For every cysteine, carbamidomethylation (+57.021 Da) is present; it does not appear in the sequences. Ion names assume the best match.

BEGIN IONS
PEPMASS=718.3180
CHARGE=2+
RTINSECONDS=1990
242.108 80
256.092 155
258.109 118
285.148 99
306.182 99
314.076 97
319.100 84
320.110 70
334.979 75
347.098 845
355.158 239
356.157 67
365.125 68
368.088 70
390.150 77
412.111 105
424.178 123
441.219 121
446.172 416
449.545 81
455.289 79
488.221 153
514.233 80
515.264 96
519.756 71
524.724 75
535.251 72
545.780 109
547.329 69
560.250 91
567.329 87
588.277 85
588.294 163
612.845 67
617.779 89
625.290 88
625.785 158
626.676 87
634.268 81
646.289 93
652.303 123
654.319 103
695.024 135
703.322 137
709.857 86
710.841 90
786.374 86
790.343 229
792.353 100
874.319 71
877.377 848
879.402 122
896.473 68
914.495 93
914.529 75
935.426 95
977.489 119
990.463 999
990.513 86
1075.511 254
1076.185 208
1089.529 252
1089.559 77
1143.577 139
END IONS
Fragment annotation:
ion	m/z
y3+	441.219
y4+	588.294
y5+	703.322
y6+	790.343
y7+	877.377
y8+	990.463
y9+	1089.529
y10++	625.290
b3+	347.098
b4+	446.172
b6+	646.289
y11-NH3++	652.303
Suggested sequence: DACVISSDFHER - 99%
Molecular formula: C59H90N18O22S
Monoisotopic mass: 1434.6198 Da
Mass error: +1.2 ppm
Share of listed intensity explained: 45%
Backbone bonds with an ion: 8 of 11
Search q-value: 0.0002
Protein match: Transmembrane 9 superfamily member 2 (TM9SF2, Q99805)
Residues: 192-203
Residues whose order the peaks leave open: D1-A2, H10-R12

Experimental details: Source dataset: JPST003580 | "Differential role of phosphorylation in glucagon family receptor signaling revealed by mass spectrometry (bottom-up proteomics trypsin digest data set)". The sample was taken from Homo sapiens. Conditions of this sample: strain: FreeStyle 293-F; material: cells; treatment: biotinylated GCGR agonist; dose: 1 µM; time: 10 min. Digestion protease: trypsin.